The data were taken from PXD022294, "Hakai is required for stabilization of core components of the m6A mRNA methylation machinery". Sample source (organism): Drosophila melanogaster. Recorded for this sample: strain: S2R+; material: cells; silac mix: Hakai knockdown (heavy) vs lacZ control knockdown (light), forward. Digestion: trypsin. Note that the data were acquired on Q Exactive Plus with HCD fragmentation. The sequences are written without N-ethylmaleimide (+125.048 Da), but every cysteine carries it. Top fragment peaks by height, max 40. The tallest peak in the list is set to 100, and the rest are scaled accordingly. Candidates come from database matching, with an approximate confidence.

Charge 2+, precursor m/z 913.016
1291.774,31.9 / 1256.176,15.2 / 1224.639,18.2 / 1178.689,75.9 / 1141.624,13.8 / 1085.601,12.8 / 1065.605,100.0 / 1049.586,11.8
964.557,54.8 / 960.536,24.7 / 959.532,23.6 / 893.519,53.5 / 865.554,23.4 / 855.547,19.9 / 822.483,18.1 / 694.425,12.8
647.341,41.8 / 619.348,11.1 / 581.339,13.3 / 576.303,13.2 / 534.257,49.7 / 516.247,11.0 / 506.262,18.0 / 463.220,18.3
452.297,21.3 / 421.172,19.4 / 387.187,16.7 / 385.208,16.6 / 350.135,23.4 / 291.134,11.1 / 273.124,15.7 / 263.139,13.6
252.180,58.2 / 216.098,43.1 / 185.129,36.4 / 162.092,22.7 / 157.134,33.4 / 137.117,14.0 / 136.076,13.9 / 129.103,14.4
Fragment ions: y1-H2O 137.117; a2 157.134; b2 185.129; y2 252.180; internal SDF 350.135; b4 387.187; y4 452.297; internal ISDF 463.220; a5 506.262; b5-H2O 516.247; b5 534.257; y5 581.339; a6 619.348; b6 647.341; y6 694.425; y7 822.483; y8 893.519; y9 964.557; y10 1065.605; y11 1178.689; y12 1291.774
Leading candidate: AISDFLLTAAQLESLPK[Label:13C(6)15N(2)], probability 99%
Chemical formula: C77[13C]6H137N17[15N]2O26 | Monoisotopic mass: 1824.0124 Da | Share of listed intensity explained: 67% | Protein match: Proton-coupled zinc antiporter SLC30A9, mitochondrial (ZnT49B, A1Z935) | Position in protein: 223-239 | Protein's organism: Drosophila melanogaster